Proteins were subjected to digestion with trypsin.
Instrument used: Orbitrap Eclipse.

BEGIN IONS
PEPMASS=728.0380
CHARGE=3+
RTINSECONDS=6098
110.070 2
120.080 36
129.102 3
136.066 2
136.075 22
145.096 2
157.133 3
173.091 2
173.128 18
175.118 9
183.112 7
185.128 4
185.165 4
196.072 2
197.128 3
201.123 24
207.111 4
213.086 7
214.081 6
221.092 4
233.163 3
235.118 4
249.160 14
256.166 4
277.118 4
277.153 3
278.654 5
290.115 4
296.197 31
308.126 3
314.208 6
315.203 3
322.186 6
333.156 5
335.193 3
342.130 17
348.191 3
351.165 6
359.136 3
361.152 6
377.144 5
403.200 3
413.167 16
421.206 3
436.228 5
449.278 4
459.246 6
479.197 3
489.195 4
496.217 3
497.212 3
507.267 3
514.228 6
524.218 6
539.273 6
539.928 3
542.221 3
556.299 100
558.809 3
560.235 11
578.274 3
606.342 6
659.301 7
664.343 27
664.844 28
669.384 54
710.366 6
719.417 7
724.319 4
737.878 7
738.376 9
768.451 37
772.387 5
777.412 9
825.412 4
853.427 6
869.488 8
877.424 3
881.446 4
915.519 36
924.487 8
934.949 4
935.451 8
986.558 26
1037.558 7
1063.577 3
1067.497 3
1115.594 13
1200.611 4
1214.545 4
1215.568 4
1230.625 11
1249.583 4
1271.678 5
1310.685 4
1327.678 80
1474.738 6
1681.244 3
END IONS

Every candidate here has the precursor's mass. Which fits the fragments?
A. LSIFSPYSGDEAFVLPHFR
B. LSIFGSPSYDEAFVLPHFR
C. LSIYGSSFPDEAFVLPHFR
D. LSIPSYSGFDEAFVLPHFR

C (LSIYGSSFPDEAFVLPHFR).

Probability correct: 99%
Annotation: 175.12 -> y1+, 322.19 -> y2+, 459.25 -> y3+, 556.30 -> y4+, 278.65 -> y4++, 669.38 -> y5+, 335.19 -> y5++, 768.45 -> y6+, 915.52 -> y7+, 986.56 -> y8+, 1115.59 -> y9+, 1230.63 -> y10+, 1327.68 -> y11+, 664.34 -> y11++, 1474.74 -> y12+, 737.88 -> y12++, 853.43 -> y15++, 934.95 -> y16++, 201.12 -> b2+, 314.21 -> b3+, 1067.50 -> b10+, 539.27 -> y4-NH3+, 772.39 -> y13-H2O++, 183.11 -> b2-H2O+, 296.20 -> b3-H2O+, 1249.58 -> b12-H2O+, 173.13 -> a2+, 213.09 -> internal PD, 221.09 -> internal YG, 235.12 -> internal PH, 249.16 -> internal IY-CO, 277.15 -> internal IY, 290.12 -> internal YGS-H2O, 308.13 -> internal YGS, 342.13 -> internal PDE, 413.17 -> internal PDEA, 421.21 -> internal SIYG, 489.20 -> internal FPDE, 560.24 -> internal PDEAF, 659.30 -> internal PDEAFV, 110.07 -> imm. H, 120.08 -> imm. F, 136.08 -> imm. Y, 664.84 -> y11++ isotope, 738.38 -> y12++ isotope, 935.45 -> y16++ isotope